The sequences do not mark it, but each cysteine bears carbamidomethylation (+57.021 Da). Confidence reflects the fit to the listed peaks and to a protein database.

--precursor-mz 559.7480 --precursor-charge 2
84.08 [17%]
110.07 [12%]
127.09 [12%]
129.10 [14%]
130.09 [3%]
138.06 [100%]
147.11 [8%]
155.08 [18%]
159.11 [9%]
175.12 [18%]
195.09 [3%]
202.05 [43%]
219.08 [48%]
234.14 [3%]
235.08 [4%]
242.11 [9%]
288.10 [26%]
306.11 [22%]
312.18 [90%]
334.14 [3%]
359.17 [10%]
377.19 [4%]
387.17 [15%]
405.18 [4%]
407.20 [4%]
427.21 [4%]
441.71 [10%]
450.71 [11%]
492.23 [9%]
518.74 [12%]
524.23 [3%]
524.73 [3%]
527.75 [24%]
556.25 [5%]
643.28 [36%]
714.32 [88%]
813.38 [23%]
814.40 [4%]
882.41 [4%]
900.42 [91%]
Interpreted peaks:
y1 +R 175.12
y2 +H 312.18
y3 +D 427.21
y4 +E 556.25
y5 +S 643.28
y6 +A 714.32
y7 +V 813.38
y7++ 407.20
y8 +S 900.42
y8++ 450.71
y9++ +M(ox) 524.23
b2 +AM(ox) 219.08
b3 +S 306.11
b4 +V 405.18
y8-H2O 882.41
y8-H2O++ 441.71
y9-CH4SO++ 492.23
b2-CH4SO 155.08
b3-CH4SO 242.11
b3-H2O 288.10
b4-H2O 387.17
a4 377.19
p-CH4SO++ 527.75
internal M(ox)S 235.08
internal M(ox)SV 334.14
imm H 110.07
y9++ isotope 524.73
Putative peptide: AM(ox)SVASEDHR
Match probability: 99%
Alternatives: nothing close
Formula: C43H71N15O18S
Calculated mass: 1117.4822 Da
Backbone bonds with an ion: 9 of 9
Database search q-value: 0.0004
Stretches of unproven order: none

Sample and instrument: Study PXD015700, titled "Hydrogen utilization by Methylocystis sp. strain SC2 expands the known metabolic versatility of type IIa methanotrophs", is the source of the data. The analysed material came from Methylocystis hydrogenophila. Experimental condition: strain: SC2; material: cells. Digestion of the proteins employed trypsin. The peptides were measured on Q Exactive.